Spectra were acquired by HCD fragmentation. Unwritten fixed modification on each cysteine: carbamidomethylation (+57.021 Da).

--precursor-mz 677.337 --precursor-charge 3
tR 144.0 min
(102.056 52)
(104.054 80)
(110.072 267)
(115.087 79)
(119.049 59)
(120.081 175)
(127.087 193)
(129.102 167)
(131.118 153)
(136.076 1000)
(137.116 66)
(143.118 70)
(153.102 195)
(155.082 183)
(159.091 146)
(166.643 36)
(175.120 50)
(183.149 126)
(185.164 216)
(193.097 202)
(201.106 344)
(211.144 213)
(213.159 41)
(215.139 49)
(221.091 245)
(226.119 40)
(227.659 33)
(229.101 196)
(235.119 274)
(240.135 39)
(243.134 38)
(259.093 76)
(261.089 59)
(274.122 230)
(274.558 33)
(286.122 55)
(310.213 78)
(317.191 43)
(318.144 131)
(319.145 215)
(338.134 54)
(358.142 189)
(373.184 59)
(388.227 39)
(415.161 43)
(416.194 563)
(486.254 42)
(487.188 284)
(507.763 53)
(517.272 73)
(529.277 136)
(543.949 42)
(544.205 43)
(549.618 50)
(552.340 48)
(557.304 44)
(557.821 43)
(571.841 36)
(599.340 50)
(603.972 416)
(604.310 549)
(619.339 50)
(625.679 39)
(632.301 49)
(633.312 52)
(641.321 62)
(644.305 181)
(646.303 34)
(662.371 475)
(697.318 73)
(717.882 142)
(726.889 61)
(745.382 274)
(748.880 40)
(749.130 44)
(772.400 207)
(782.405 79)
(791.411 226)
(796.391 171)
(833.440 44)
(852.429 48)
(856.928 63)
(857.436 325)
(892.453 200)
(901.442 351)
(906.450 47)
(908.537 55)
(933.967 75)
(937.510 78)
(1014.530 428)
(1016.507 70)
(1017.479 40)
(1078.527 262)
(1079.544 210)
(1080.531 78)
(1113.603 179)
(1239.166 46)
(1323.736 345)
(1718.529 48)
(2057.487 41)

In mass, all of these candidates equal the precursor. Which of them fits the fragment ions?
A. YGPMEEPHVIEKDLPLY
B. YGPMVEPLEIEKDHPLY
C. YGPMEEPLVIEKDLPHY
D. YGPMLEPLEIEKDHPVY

Option C: YGPMEEPLVIEKDLPHY.

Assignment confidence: almost certain, 99%
What each peak is: [(102.056, "Imm-E"), (104.054, "Imm-M"), (110.072, "Imm-H"), (127.087, "GP-CO internal"), (136.076, "Imm-Y"), (155.082, "GP internal"), (183.149, "PL-CO internal"), (185.164, "LV-CO internal"), (193.097, "a2"), (201.106, "PM-CO internal"), (211.144, "PL internal"), (213.159, "LV internal"), (215.139, "IE-CO internal"), (221.091, "b2"), (229.101, "PM internal"), (235.119, "PH internal"), (243.134, "IE internal"), (259.093, "EE internal"), (261.089, "ME internal"), (286.122, "GPM internal"), (310.213, "PLV internal"), (318.144, "b3"), (319.145, "y2"), (358.142, "PME internal"), (416.194, "y3"), (486.254, "IEKD internal"), (487.188, "PMEE internal"), (507.763, "y8++"), (529.277, "y4"), (552.340, "PLVIE internal"), (557.304, "y9++"), (603.972, "y15+++"), (604.310, "y15+++ M+1"), (644.305, "y5"), (662.371, "y11++"), (697.318, "PMEEPL internal"), (717.882, "y12-H2O++"), (726.889, "y12++"), (772.400, "y6"), (782.405, "y13-H2O++"), (791.411, "y13++"), (856.928, "y14++"), (901.442, "y7"), (933.967, "y16++"), (1014.530, "y8"), (1113.603, "y9"), (1323.736, "y11")]